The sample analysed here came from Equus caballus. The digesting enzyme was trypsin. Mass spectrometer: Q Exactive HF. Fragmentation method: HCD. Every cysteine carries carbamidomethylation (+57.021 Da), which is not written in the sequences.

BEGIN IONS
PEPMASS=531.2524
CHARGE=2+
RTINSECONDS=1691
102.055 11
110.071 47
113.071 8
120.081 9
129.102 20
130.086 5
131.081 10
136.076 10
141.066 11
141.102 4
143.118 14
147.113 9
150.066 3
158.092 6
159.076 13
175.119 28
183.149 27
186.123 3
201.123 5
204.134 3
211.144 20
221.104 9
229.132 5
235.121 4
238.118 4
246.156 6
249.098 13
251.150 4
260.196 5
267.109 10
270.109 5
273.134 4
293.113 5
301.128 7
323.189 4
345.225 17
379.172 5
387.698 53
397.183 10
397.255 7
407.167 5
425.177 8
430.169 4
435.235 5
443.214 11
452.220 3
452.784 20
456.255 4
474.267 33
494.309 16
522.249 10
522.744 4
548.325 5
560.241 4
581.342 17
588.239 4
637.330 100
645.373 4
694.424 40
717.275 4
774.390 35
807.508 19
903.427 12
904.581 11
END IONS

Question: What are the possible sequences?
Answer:
  GTEHYEVAR, secure

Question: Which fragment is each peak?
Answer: 102.055 -> immonium E | 110.071 -> immonium H | 131.081 -> a2 | 136.076 -> immonium Y | 141.066 -> b2-H2O | 158.092 -> y1-NH3 | 159.076 -> b2 | 175.119 -> y1 | 229.132 -> y2-NH3 | 246.156 -> y2 | 249.098 -> EH-H2O internal | 267.109 -> EH internal | 270.109 -> b3-H2O | 273.134 -> HY-CO internal | 293.113 -> YE internal | 301.128 -> HY internal | 345.225 -> y3 | 387.698 -> y6++ | 397.183 -> a4 | 407.167 -> b4-H2O | 425.177 -> b4 | 430.169 -> EHY internal | 443.214 -> y7-H2O++ | 452.220 -> y7++ | 456.255 -> y4-H2O | 474.267 -> y4 | 522.249 -> precursor-H2O++ | 522.744 -> precursor-NH3++ | 588.239 -> b5 | 637.330 -> y5 | 774.390 -> y6 | 903.427 -> y7